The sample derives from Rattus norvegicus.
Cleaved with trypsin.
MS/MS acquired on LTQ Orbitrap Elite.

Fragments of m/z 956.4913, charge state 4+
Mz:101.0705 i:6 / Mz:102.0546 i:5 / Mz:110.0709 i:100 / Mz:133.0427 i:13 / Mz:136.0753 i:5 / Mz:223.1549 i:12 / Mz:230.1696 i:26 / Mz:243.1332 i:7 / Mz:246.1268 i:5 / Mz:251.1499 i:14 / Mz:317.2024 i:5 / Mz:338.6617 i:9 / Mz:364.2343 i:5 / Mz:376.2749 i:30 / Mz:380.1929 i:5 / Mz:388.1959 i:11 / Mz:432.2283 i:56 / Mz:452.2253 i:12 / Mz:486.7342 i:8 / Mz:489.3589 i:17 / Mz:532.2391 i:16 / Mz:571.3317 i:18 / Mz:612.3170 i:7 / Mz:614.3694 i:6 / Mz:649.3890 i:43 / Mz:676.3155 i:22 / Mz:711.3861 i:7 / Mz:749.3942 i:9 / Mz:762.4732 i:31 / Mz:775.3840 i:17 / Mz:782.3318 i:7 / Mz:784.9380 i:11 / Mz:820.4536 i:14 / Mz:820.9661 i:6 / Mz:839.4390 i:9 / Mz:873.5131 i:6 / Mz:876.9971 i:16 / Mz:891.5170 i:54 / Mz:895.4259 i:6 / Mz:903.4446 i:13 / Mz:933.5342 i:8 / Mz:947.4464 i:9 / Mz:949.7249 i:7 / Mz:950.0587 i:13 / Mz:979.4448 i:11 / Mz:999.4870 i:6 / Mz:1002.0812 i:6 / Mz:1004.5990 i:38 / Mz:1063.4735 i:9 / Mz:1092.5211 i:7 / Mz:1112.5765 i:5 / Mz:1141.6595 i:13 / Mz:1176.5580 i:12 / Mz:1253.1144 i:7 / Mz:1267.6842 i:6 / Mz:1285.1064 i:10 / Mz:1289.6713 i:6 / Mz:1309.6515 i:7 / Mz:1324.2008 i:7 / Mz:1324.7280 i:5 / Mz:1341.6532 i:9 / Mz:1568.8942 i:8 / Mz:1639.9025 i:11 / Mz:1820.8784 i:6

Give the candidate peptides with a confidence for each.
[TMT6plex]-SDPM[Oxidation]VQC[Carbamidomethyl]IIEESGEHIIAGAGELHLEIC[Carbamidomethyl]LK[TMT6plex]
Confidence in the match: near certain, 99%
Other candidates: none close

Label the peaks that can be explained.
  101.0705 Q immonium
  102.0546 E immonium
  110.0709 H immonium
  133.0427 C(cam) immonium
  223.1549 internal HI-28
  230.1696 tag ion
  243.1332 internal IE
  251.1499 internal HI
  317.2024 b1
  364.2343 internal HII
  376.2749 y1
  380.1929 internal EHI
  432.2283 b2
  489.3589 y2
  571.3317 y7^2
  612.3170 b4-64
  649.3890 y3
  676.3155 b4
  711.3861 b5-64
  762.4732 y4
  775.3840 b5
  784.9380 y12^2
  820.4536 y13^2
  839.4390 b6-64
  873.5131 y5-18
  876.9971 y14^2
  891.5170 y5
  903.4446 b6
  933.5342 y15^2
  979.4448 b15^2
  1004.5990 y6
  1063.4735 b7
  1092.5211 b17^2
  1141.6595 y7
  1176.5580 b8
  1285.1064 b22^2
  1324.2008 y22^2
  1341.6532 b23^2
  1639.9025 y13

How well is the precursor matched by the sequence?
Referenced to the computed m/z of 956.4925, the error is -1.2 ppm.

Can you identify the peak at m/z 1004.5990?
m/z 1004.5990 is y6: the last 6 residues (LEICLK), charge 1+.